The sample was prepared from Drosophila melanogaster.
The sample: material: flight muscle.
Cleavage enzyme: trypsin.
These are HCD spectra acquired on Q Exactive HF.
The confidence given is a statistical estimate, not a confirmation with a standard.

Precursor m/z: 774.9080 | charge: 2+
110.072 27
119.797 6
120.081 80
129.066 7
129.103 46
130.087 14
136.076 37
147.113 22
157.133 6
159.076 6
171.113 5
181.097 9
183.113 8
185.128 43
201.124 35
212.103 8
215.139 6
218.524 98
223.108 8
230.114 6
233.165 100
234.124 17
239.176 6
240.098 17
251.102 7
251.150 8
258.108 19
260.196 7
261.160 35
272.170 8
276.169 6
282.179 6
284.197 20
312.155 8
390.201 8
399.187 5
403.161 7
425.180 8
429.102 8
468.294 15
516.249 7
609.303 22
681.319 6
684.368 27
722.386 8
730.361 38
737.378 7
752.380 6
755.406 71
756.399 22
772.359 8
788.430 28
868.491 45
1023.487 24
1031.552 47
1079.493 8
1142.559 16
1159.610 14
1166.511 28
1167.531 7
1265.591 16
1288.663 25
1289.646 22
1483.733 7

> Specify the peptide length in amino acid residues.
The peptide is 13 residues long.

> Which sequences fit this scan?
1) FIEQYIASEHALK (almost certain, 99%)

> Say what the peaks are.
110.072  immonium H
120.081  immonium F
129.103  y1-H2O
130.087  y1-NH3
136.076  immonium Y
147.113  y1
157.133  internal IA-CO
159.076  internal AS
185.128  internal IA
230.114  internal EQ-CO
233.165  a2
240.098  internal EQ-H2O
258.108  internal EQ
260.196  y2
261.160  b2
390.201  b3
425.180  internal ASEH
468.294  y4
681.319  b5
684.368  y6
755.406  y7
868.491  y8
1031.552  y9
1159.610  y10
1288.663  y11

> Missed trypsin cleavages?
No missed sites.

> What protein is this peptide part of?
GH07821p (mRpS22, Q9VAY9), residues 347 to 359.

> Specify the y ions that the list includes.
y1, y2, y4, y6, y7, y8, y9, y10 and y11.